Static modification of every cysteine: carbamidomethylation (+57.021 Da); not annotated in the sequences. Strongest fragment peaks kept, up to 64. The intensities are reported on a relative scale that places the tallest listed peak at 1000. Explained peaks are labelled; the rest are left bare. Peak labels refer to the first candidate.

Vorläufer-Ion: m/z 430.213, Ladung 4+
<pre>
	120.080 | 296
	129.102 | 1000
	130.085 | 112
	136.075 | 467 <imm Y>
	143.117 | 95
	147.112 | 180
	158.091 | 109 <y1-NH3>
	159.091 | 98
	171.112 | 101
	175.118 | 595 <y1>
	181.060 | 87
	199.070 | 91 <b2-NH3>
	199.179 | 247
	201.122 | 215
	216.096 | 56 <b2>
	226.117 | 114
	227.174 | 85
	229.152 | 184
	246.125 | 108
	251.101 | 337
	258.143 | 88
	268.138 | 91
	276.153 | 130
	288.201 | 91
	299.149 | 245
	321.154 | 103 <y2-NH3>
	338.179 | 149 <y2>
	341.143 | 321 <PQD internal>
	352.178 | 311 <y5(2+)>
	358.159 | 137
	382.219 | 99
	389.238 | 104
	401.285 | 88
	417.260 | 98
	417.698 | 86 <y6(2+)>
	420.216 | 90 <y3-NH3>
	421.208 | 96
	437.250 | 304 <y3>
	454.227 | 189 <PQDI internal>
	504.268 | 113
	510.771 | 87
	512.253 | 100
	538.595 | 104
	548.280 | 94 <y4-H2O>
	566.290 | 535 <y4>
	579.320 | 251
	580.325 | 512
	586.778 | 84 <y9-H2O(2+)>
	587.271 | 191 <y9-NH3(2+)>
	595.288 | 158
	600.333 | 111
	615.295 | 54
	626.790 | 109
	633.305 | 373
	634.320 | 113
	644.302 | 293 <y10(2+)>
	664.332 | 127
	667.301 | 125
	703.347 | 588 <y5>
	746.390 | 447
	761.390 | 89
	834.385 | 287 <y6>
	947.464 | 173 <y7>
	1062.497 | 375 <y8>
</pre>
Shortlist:
1. SQSKPQDIMHEVYR, 99%
Modified residues: none
Formula: C73H116N22O24S
Calculated monoisotopic mass: 1716.8254 Da
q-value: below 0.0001
Protein's organism: Mytilus edulis
Precursor neutral mass: 1716.823 Da

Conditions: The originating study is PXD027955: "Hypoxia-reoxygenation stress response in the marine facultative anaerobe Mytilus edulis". Source species: Mytilus edulis. Sample details: material: digestive gland mitochondria; extract: phosphoprotein enrichment; treatment: normoxic control. enzyme=trypsin. Measurements were performed with Q Exactive as the instrument.